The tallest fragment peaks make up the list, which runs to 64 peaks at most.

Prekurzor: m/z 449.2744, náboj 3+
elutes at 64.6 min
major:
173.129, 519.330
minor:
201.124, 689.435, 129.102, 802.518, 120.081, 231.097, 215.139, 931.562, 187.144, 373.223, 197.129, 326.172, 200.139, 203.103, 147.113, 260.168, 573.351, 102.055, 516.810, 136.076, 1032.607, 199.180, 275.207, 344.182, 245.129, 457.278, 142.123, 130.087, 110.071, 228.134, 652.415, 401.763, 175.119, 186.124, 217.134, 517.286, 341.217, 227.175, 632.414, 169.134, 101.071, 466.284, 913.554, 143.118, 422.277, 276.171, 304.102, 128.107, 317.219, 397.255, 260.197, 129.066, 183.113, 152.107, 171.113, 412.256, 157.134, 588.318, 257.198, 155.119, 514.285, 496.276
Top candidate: SLLTELGLPFKK 99%
Formula: C64H108N14O17; Monoisotopic mass: 1344.8017 Da; Precursor error: -0.2 ppm; Share of listed intensity explained: 85%; Bonds covered: 10 of 11; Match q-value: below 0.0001; Precursor neutral mass: 1344.801 Da; Stretches of unproven order: S1-L2
Identified fragments: 102.055 = immonium E, 120.081 = immonium F, 129.102 = y1-H2O, 130.087 = y1-NH3, 143.118 = int. LG-CO, 147.113 = y1, 171.113 = int. LG, 173.129 = a2, 183.113 = b2-H2O, 187.144 = int. LT-CO, 197.129 = int. LT-H2O, 199.180 = int. LL-CO, 201.124 = b2, 203.103 = int. TE-CO, 215.139 = int. LT, 217.134 = int. PF-CO, 227.175 = int. LL, 231.097 = int. TE, 245.129 = int. PF, 257.198 = y2-H2O, 260.168 = y4 2+, 275.207 = y2, 276.171 = int. FK, 326.172 = int. LTE-H2O, 344.182 = int. LTE, 373.223 = int. PFK, 401.763 = y7 2+, 422.277 = y3, 457.278 = y8-H2O 2+, 466.284 = y8 2+, 516.810 = y9 2+, 519.330 = y4, 573.351 = y10 2+, 632.414 = y5, 689.435 = y6, 802.518 = y7, 913.554 = y8-H2O, 931.562 = y8, 1032.607 = y9

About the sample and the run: In terms of species, the sample is from Maribacter sp. MAR_2009_72. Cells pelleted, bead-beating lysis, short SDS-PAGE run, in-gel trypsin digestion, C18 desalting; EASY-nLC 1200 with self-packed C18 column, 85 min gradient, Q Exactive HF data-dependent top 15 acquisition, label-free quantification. Sample conditions: strain: MAR_2009_72 (DSM 29384); material: cells; medium: HaHa_100V with 0.3 g/L casamino acids; treatment: galactose; dose: 2 g/L; time: harvest at OD600 0.25. The digest was prepared with trypsin. The fragmentation method was HCD, and the measurements were made on Q Exactive HF.